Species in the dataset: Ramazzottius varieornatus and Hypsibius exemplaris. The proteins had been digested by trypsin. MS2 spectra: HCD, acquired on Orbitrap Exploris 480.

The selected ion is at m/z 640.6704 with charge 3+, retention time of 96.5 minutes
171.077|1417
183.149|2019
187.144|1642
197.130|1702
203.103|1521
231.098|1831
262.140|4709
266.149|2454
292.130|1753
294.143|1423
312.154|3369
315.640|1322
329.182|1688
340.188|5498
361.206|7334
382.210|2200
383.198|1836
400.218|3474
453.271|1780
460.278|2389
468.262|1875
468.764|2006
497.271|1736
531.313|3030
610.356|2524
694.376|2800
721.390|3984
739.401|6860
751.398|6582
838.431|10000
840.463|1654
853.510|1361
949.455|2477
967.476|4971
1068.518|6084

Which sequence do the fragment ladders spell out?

Charge 3+ and m/z 640.6704 put the neutral mass of the precursor at 1918.989 Da.

y series, C-terminal end first, starting from the mass of water plus a proton (19.018):
y2 262.140: +243.122 = possibly D + K, or R + S (order not shown)
y3 361.206: +99.066 = V
y4 460.278: +99.072 = V
y5 531.313: +71.035 = A
y6 694.376: +163.063 = Y
y7 751.398: +57.022 = G
y8 838.431: +87.033 = S
y9 967.476: +129.045 = E
y10 1068.518: +101.042 = T
MH+ exceeds the last y ion by 851.48, corresponding to a gap of unknown composition

b ladder (N-terminus first), start = proton (1.007):
b 329.182: +328.175 = a gap of unknown composition
b 400.218: +71.036 = A
b 497.271: +97.053 = P
b 610.356: +113.085 = L/I
b 739.401: +129.045 = E

From b 739.401, y 1068.518 and the neutral mass: 113.08 = L/I

That gives {328.175}APLELTESGYAVV{243.122}; these steps do not settle the rest. Read L as L or I.

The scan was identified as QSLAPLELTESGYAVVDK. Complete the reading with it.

- QSL: calculated 328.175, observed 328.175
- DK: calculated 243.122, observed 243.122
Whole peptide: calculated 1918.989 Da, measured 1918.989.

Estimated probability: 99%
Fragment matches: 262.14 (y2), 361.21 (y3), 460.28 (y4), 531.31 (y5), 694.38 (y6), 751.40 (y7), 838.43 (y8), 967.48 (y9), 1068.52 (y10), 329.18 (b3), 400.22 (b4), 497.27 (b5), 610.36 (b6), 739.40 (b7), 949.46 (y9-18), 312.15 (b3-17), 382.21 (b4-18), 721.39 (b7-18), 203.10 (internal TE-28), 231.10 (internal TE), 292.13 (internal GYA), 340.19 (internal PLE), 453.27 (internal PLEL)